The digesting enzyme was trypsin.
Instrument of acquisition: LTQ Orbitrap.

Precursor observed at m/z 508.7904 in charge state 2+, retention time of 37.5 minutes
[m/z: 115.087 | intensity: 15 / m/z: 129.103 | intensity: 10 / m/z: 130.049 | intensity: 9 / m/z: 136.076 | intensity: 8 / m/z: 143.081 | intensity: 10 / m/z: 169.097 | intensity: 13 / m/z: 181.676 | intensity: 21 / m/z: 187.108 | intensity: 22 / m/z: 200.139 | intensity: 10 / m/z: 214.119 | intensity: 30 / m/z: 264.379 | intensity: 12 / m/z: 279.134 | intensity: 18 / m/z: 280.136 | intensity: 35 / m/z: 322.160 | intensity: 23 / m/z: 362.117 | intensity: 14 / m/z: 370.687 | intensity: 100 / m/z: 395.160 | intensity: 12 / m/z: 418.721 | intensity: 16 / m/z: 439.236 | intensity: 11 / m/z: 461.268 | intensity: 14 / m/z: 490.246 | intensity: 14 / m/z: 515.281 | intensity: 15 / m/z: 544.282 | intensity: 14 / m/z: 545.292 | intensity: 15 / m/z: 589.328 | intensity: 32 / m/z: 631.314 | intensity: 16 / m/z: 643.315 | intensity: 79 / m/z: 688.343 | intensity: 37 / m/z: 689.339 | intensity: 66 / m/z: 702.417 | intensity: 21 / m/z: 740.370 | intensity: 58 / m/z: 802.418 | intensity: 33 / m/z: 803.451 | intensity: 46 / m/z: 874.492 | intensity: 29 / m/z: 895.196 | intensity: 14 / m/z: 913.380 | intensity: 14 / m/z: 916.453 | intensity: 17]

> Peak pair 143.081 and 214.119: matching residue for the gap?
The step is 71.038; alanine (A) has residue mass 71.037 and matches it.

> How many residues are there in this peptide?
A total of 10 residues.

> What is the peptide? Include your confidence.
AAATIQSQVK (confidence 99%)

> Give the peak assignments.
- a2, 115.087
- y1-H2O, 129.103
- b2, 143.081
- b3, 214.119
- y4, 461.268
- y5, 589.328
- y6, 702.417
- y7, 803.451
- y8, 874.492

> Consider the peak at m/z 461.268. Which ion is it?
The peak at m/z 461.268 is y4: the last 4 residues (SQVK), charge 1+.

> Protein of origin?
Myosin-1 (VIII-1, Q9LHE9), residues 891 to 900; the same sequence is also encoded elsewhere (other genes: 4).